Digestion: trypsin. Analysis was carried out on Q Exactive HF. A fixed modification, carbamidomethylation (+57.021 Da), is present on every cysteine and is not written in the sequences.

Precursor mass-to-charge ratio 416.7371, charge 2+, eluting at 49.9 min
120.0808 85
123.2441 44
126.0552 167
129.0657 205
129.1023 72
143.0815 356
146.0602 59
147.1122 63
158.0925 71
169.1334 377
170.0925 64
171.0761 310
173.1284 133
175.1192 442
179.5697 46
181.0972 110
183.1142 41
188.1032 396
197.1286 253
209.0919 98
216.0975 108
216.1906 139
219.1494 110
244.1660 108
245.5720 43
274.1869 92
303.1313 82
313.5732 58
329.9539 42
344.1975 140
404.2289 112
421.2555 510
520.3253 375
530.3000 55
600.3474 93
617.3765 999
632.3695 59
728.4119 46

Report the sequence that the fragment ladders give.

Precursor (2+) at m/z 416.7371: neutral mass 831.460 Da.

With water plus a proton (19.018) as the starting point, the y ladder from the C-terminus reads:
y1 175.1192: +156.1014 = R
y2 274.1869: +99.0677 = V
y3 421.2555: +147.0686 = F
y4 520.3253: +99.0698 = V
y5 617.3765: +97.0512 = P
Subtract the last y ion from the whole peptide (MH+): 215.09 = a gap that fits N + T, or Q + S (order open)

What the steps support is [215.09]PVFVR; they leave the rest open.

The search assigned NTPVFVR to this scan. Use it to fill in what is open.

215.09 Da is NT, whose residues add up to 215.091.
Its calculated mass is 831.460 Da, and the precursor gives 831.460.

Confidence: near certain
Annotation: y1 = 175.1192, y2 = 274.1869, y3 = 421.2555, y4 = 520.3253, y5 = 617.3765, b2 = 216.0975, y1-NH3 = 158.0925, y3-NH3 = 404.2289, y5-NH3 = 600.3474, a2 = 188.1032, int. PV-CO = 169.1334, int. PV = 197.1286, int. PVF = 344.1975, immonium F = 120.0808